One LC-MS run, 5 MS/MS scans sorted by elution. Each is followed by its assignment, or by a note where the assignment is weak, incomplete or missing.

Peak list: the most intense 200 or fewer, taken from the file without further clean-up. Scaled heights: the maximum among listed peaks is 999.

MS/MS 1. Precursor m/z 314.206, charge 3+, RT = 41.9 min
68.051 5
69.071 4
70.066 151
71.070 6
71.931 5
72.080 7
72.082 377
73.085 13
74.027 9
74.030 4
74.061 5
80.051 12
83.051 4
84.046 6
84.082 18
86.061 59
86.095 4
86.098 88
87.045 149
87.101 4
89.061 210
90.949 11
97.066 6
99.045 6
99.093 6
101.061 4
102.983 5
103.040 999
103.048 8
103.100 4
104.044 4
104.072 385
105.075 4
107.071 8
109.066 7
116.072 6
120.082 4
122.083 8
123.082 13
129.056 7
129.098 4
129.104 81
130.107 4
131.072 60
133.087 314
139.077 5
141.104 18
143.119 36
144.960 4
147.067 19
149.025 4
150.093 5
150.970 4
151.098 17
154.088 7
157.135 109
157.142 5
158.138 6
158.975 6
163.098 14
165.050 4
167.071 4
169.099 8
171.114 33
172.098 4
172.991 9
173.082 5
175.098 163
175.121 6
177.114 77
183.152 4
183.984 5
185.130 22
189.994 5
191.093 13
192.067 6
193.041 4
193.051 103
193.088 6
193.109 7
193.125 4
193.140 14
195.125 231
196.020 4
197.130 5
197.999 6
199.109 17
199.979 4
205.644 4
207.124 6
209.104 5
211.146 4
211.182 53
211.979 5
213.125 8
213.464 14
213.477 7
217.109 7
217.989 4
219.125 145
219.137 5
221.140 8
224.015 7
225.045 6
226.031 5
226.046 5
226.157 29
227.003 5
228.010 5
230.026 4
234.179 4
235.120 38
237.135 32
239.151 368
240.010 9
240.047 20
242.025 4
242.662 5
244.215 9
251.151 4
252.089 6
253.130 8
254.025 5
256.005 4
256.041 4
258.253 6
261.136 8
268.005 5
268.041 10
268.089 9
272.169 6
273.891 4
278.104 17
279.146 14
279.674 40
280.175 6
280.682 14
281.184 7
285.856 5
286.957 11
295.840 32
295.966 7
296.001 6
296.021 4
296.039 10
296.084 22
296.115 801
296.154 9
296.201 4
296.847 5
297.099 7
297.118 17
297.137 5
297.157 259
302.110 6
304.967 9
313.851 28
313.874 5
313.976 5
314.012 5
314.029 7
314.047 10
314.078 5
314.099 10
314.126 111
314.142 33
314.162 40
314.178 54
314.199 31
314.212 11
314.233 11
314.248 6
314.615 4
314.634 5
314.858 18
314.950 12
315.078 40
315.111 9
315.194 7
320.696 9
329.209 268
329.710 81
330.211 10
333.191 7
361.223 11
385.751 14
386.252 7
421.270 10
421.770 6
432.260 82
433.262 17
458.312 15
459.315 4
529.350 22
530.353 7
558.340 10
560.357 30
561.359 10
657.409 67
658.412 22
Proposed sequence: VAIPKASRV
Estimated confidence: 0.99
Also possible: none in contention
Peak identities:
mz,ion
70.07,Imm-P
71.07,Imm-P iso1
72.08,Imm-V
73.09,Imm-V iso1
84.08,Imm-K-17
86.10,Imm-L/I
87.10,Imm-L/I iso1
143.12,a2
171.11,b2
272.17,y5-17(2+)
280.68,y5(2+)
281.18,y8(3+)
320.70,y6-17(2+)
329.21,y6(2+)
329.71,y6(2+) iso1
330.21,y6(2+) iso2
361.22,y3
385.75,y7(2+)
386.25,y7(2+) iso1
421.27,y8(2+)
421.77,y8(2+) iso1
432.26,y4
433.26,y4 iso1
560.36,y5
561.36,y5 iso1
657.41,y6
658.41,y6 iso1

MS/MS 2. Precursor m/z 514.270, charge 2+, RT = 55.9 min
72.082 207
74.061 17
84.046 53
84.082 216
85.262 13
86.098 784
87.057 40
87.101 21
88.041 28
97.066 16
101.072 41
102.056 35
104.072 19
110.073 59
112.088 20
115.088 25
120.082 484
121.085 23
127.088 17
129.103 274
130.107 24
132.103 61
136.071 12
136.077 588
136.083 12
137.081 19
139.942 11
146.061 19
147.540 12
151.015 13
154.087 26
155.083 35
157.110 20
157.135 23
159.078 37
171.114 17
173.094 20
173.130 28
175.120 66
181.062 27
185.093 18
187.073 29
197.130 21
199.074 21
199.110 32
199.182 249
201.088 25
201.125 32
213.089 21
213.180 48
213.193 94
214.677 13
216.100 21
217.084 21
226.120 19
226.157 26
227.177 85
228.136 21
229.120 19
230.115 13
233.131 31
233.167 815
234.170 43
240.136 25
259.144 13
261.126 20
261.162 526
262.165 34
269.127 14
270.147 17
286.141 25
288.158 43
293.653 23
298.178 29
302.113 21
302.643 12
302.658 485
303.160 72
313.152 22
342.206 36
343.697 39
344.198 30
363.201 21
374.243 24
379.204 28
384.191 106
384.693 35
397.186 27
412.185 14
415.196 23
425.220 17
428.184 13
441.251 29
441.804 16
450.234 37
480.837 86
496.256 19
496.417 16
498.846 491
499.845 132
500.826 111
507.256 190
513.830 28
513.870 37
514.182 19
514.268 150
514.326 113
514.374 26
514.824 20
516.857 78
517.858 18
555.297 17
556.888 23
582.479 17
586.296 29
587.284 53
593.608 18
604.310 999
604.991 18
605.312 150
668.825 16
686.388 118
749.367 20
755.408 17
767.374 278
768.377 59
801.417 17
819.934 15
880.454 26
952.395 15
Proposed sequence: FLYPGSSTR
Estimated confidence: 0.99
Also possible: none in contention
Peak identities:
mz,ion
74.06,Imm-T
86.10,Imm-L/I
87.10,Imm-L/I iso1
112.09,Imm-R-17
120.08,Imm-F
121.09,Imm-F iso1
127.09,PG-28 internal
136.08,Imm-Y
137.08,Imm-Y iso1
155.08,PG internal
157.11,y1-18
175.12,y1
233.13,YP-28 internal
233.17,a2
234.17,a2 iso1
259.14,y2-17
261.13,YP internal
261.16,b2
262.17,b2 iso1
293.65,y6-18(2+)
302.66,y6(2+)
303.16,y6(2+) iso1
363.20,y3
384.19,y7(2+)
384.69,y7(2+) iso1
450.23,y4
507.26,y5
514.27,prec(2+)
586.30,y6-18
587.28,y6-17
604.31,y6
605.31,y6 iso1
749.37,y7-18
767.37,y7
768.38,y7 iso1
880.45,y8

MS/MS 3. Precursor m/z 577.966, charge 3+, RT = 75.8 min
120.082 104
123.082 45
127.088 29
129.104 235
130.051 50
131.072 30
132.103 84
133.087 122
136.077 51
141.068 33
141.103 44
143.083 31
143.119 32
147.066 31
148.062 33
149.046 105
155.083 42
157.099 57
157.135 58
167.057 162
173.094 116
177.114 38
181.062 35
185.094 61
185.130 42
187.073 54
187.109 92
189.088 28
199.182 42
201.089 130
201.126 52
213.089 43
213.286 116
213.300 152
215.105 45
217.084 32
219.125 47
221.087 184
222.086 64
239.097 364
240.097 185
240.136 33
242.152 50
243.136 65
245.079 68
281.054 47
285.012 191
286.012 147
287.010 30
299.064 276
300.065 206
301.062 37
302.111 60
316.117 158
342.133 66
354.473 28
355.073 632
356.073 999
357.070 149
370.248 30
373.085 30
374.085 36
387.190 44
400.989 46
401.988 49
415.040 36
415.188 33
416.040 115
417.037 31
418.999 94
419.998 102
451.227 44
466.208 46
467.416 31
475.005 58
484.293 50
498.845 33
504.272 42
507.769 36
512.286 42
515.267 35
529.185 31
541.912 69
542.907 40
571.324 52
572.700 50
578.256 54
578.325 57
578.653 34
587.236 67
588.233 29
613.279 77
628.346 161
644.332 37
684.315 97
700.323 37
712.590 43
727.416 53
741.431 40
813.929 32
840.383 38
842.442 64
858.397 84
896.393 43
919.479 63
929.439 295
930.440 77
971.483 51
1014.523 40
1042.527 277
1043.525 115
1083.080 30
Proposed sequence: unidentified

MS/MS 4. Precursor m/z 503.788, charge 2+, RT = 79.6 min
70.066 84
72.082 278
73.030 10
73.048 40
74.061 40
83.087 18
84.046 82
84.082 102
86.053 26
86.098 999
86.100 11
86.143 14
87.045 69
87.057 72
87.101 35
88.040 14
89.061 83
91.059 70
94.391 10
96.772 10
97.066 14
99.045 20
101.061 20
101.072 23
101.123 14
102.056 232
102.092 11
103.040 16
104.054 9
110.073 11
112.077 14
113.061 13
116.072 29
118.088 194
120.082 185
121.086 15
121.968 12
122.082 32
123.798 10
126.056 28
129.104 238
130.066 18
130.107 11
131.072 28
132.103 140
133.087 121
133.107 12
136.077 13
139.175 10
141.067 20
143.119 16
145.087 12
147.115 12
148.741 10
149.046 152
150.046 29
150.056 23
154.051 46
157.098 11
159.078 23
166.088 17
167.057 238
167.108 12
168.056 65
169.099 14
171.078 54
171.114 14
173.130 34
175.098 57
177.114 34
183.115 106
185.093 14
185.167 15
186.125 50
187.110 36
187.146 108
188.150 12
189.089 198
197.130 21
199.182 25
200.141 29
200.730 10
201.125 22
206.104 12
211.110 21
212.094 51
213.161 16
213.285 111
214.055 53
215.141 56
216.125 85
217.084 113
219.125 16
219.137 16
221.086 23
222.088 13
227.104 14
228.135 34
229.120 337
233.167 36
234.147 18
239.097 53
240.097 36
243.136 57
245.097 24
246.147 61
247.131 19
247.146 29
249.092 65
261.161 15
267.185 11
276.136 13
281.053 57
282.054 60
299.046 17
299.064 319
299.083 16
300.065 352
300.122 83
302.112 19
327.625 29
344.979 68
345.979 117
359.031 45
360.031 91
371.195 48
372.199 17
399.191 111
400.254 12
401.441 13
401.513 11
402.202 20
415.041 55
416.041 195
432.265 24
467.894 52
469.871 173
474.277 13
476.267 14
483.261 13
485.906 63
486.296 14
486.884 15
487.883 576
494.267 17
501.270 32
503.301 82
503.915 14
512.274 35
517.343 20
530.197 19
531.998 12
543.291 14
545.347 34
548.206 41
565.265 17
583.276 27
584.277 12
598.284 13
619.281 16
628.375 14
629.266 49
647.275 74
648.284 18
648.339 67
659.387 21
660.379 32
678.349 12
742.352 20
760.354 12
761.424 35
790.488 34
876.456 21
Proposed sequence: SEGKVFINI
Estimated confidence: 0.90
Also possible: none in contention
Peak identities:
mz,ion
72.08,Imm-V
84.05,Imm-E-18
84.08,Imm-K-17
86.10,Imm-L/I
87.06,Imm-N
102.06,Imm-E
120.08,Imm-F
121.09,Imm-F iso1
132.10,y1
133.11,y1 iso1
189.09,a2
217.08,b2
228.14,y2-18
229.12,y2-17
246.15,y2
402.20,b4
432.27,GKVF internal
474.28,VFIN internal
483.26,b5-18
501.27,b5
648.34,b6
761.42,b7
790.49,y7

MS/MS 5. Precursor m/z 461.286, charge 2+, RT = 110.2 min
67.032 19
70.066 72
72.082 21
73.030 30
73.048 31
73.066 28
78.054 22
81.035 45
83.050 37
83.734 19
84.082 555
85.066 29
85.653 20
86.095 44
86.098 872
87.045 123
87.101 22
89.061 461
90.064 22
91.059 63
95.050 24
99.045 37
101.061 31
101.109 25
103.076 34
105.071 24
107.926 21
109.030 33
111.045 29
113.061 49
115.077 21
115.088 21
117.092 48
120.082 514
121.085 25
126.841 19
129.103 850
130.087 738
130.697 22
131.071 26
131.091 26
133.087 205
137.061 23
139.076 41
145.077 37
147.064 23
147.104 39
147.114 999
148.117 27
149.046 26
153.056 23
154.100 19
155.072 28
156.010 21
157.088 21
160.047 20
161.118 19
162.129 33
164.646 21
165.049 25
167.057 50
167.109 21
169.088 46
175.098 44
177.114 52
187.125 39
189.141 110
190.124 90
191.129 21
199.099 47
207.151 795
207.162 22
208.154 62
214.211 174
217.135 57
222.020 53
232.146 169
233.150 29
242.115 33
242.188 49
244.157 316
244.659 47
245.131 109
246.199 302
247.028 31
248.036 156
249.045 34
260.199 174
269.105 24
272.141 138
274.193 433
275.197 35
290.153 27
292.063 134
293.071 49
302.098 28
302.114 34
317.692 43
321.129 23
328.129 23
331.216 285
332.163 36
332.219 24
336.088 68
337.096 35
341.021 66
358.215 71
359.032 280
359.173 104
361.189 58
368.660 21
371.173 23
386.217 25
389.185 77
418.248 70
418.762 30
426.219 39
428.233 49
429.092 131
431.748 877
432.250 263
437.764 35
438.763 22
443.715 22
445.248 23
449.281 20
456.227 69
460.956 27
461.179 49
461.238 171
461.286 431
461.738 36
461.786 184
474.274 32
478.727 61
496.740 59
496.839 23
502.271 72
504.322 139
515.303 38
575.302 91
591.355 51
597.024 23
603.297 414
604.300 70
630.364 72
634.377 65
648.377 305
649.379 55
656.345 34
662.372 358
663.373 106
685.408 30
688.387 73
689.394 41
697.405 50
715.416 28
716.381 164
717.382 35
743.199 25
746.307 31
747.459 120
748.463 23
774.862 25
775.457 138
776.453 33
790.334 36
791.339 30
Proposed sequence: not identified

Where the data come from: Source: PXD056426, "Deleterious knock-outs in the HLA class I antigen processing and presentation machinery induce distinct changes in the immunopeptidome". Sample from Homo sapiens. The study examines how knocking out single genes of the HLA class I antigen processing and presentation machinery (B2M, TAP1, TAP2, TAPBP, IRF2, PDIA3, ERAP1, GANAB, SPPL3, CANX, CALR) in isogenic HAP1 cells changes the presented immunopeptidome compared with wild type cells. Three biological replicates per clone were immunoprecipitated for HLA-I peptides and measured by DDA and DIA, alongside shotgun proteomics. HLA-I complexes immunoprecipitated with cross-linked W6/32 antibody from 10^8 cells, C18 desalting, iRT spike-in; Easy-nLC 1200 with 450 mm C18 column, 120 min gradient, Q Exactive HF-X, DDA Top20 and DIA. Protease treatment was omitted before the peptides were measured. The experiment used HCD for fragmentation.